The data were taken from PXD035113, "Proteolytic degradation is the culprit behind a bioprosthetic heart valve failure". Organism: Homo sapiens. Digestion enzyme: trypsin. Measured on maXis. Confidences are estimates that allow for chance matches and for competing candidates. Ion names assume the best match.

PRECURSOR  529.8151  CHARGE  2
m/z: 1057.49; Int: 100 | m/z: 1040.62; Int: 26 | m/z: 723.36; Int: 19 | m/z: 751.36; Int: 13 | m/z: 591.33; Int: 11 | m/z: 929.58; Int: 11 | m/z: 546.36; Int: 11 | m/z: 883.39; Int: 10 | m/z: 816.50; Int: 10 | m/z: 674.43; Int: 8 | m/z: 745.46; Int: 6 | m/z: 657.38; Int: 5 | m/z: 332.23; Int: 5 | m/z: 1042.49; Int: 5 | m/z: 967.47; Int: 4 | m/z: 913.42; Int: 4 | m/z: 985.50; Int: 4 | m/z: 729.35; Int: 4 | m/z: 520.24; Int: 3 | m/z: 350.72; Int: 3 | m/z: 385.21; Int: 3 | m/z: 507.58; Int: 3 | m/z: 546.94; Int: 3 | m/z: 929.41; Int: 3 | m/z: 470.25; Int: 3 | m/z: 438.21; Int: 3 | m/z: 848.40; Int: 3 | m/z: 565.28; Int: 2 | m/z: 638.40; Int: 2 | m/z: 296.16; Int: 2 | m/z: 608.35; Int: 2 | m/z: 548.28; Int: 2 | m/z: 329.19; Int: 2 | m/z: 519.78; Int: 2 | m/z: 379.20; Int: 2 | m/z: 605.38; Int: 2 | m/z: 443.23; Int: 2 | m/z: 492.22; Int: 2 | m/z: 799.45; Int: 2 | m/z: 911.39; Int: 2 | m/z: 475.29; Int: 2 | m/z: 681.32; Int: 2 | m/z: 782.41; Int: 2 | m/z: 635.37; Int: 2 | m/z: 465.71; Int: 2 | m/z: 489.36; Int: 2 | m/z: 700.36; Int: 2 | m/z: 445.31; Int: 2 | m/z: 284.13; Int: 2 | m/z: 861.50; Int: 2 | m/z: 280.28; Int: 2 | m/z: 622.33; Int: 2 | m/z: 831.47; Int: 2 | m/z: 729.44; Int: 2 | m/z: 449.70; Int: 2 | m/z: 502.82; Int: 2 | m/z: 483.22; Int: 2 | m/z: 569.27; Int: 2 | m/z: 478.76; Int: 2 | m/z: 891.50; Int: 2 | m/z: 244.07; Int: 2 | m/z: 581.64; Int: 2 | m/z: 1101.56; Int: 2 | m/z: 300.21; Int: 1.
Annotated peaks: y2 +K(+57.02)K at 332.23; y3 +I at 445.31; y4 +T at 546.36; y5 +Q at 674.43; y6 +A at 745.46; y7 +A at 816.50; y8 +L at 929.58; b4 at 385.21; b3-H2O at 296.16
Best hit: ELAAQTIK(+57.02)K, 0.70
Measured neutral mass: 1057.616 Da